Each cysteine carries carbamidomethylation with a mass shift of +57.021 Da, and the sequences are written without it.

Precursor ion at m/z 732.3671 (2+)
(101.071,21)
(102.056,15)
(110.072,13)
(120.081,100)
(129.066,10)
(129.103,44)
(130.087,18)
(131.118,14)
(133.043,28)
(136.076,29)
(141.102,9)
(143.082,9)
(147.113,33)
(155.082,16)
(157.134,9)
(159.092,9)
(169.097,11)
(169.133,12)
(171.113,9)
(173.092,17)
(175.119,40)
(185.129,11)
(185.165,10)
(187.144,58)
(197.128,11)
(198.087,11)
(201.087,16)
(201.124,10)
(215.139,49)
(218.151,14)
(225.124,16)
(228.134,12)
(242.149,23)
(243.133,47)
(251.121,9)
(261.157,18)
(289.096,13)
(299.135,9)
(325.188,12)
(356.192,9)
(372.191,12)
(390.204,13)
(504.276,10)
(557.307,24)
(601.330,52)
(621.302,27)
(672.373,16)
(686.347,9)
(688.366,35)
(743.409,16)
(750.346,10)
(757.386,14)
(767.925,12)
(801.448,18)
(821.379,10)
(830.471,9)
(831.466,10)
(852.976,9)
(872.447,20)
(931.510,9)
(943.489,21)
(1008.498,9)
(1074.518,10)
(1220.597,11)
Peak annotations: [(102.056, "a1"), (120.081, "immonium F"), (129.103, "y1-18"), (130.087, "y1-17"), (147.113, "y1"), (215.139, "a2"), (225.124, "b2-18"), (243.133, "b2"), (261.157, "y3"), (372.191, "b3-18"), (390.204, "b3"), (504.276, "y6"), (601.330, "y7"), (672.373, "y8"), (743.409, "y9"), (872.447, "y10"), (943.489, "y11"), (1074.518, "y12")]
Sequence: ELFMAEAAPSGVGGK
Conf.: 0.99
PTMs: none
Chemical formula: C64H102N16O21S
Theoretical neutral mass: 1462.7126 Da
Mass error: +4.8 ppm
Share of listed intensity explained: 42%
Cleavages seen: 10 of 14
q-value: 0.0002
Protein's organism: Phaeocystis antarctica
Measured neutral mass: 1462.720 Da

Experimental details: In terms of species, the sample is from Phaeocystis antarctica. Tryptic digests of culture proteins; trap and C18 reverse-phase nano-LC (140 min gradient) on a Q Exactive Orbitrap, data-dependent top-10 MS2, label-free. Enzyme: trypsin. Mass spectrometer: Q Exactive.